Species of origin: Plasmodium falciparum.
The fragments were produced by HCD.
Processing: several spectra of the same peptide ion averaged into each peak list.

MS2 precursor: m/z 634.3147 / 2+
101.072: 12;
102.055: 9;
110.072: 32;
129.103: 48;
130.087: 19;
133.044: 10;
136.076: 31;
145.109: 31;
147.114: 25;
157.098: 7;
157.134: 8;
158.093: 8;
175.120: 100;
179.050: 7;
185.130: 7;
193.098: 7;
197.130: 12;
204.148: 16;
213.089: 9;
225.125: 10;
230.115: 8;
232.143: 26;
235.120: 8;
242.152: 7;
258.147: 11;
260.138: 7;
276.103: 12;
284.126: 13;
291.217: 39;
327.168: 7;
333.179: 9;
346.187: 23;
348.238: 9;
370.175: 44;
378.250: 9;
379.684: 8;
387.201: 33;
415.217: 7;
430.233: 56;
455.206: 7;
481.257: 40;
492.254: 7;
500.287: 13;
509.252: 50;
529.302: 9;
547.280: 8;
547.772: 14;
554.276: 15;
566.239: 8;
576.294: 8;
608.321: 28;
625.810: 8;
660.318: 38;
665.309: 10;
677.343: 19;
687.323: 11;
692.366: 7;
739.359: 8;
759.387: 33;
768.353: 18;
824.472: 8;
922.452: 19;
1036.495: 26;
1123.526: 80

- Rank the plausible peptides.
  [+144.1021]-SNYVC[+57.0215]IPDR (0.99)

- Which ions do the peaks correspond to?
  imm. C(cam) at 133.044; imm. Y at 136.076; whole tag at 145.109; y(1)-NH3 at 158.093; y(1) at 175.120; a(1) at 204.148; internal-PD at 213.089; b(1) at 232.143; b(2) at 346.187; y(3)-NH3 at 370.175; y(3) at 387.201; a(3) at 481.257; y(4) at 500.287; b(3) at 509.252; b(4) at 608.321; p-NH3²⁺ at 625.810; y(5) at 660.318; y(6) at 759.387; b(5) at 768.353; y(7) at 922.452; y(8) at 1036.495

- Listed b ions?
  b1, b2, b3, b4 and b5.

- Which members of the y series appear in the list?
  y1, y3, y4, y5, y6, y7 and y8.

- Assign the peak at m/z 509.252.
  m/z 509.252, ion b(3), the first 3 residues (SNY), charge 1+.